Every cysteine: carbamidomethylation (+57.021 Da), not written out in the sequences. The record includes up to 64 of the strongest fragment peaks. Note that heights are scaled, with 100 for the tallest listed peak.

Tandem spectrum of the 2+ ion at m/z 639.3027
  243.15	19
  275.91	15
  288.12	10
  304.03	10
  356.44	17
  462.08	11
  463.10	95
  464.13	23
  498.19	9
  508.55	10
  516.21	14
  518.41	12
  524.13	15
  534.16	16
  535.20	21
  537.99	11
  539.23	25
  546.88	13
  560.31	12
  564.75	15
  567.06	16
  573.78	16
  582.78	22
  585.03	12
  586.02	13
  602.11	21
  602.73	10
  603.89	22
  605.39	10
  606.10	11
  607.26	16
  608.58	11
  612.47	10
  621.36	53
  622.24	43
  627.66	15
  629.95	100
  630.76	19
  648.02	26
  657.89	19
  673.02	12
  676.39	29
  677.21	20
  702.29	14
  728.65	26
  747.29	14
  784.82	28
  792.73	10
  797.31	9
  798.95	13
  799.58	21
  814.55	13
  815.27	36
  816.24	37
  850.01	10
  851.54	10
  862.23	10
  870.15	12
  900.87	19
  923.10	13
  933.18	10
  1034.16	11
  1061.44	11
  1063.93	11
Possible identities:
1. [+42.0106]-ASTDNAAAASQTK - high, 99%
Modified residues: acetylation on the N-terminus
Formula: C50H84N16O23
Precursor error: +1.0 ppm
Share of listed intensity explained: 33%
Bond coverage: 6 of 12
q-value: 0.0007
Protein match: Phenylalanine ammonia-lyase (KP509_14G035200, A0A8T2T734)
Residues: 2-14
Taxon: Ceratopteris richardii
Precursor neutral mass: 1276.591 Da
Peak annotations: {"463.10": "y4", "534.16": "y5", "676.39": "y7", "747.29": "y8", "539.23": "y11++", "582.78": "y12++", "602.11": "b6", "815.27": "b9", "516.21": "y5-H2O", "797.31": "b9-H2O", "629.95": "precursor-H2O++", "464.13": "y4 isotope"}

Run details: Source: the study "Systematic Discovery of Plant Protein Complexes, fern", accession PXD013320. Material from Ceratopteris richardii was analysed. The protease used was trypsin. Instrument | Orbitrap Fusion. Fragment masses are of low resolution, good to about 0.5 m/z.